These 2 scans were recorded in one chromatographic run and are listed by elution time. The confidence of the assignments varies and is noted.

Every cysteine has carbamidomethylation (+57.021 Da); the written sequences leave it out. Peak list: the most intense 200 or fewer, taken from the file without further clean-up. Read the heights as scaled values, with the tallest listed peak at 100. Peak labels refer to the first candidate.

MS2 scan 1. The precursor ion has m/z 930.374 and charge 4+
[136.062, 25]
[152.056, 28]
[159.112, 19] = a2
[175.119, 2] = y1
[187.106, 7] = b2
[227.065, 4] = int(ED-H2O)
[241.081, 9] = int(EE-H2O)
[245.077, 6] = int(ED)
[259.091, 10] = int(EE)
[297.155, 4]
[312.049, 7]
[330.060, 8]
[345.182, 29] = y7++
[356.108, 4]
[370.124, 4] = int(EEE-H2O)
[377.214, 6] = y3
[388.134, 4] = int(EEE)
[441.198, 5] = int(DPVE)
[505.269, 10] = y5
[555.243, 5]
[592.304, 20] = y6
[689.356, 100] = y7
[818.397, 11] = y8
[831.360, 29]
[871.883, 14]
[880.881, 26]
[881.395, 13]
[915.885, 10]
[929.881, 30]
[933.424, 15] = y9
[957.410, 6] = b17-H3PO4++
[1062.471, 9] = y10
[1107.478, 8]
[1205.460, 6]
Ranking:
- SVS(+79.97)DPVEDKKEQESDEEEEEEEEDEPSGATTR (confidence 45%)
- SVSDPVEDKKEQES(+79.97)DEEEEEEEEDEPSGATTR (confidence 40%)
Neutral mass: 3717.467 Da

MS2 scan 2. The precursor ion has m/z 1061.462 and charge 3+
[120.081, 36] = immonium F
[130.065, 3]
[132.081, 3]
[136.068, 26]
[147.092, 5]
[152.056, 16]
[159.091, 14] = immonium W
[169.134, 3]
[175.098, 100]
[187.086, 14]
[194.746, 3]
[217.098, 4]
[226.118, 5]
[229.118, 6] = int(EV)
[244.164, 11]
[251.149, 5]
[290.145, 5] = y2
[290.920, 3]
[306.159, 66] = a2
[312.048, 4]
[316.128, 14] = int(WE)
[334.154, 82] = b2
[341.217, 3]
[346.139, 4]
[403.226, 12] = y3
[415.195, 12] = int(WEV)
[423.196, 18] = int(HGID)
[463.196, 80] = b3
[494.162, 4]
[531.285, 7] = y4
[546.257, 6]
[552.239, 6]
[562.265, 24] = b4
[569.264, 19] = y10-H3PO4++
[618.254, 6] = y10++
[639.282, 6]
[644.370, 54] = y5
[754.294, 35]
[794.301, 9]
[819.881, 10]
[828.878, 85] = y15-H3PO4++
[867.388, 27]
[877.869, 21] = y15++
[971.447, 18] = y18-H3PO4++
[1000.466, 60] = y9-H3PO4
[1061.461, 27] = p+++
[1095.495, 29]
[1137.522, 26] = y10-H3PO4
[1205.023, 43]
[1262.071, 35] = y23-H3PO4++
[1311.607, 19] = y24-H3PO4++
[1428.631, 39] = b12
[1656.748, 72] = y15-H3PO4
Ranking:
- FWEVISDEHGIDPTGTYHGDS(+79.97)DLQLDR (confidence 90%)
Modified residues: phosphorylation on S21; Intensity explained: 69%; Neutral mass: 3181.364 Da; Residues whose order the peaks leave open: F1-W2, I5-D12, P13-Y17, H18-D22, D26-R27

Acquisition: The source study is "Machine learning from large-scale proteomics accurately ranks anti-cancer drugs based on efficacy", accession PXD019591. The sample comes from Homo sapiens. Experimental condition: material: cancer cell line. The proteins underwent trypsin digestion. Spectrometer: Q Exactive Plus.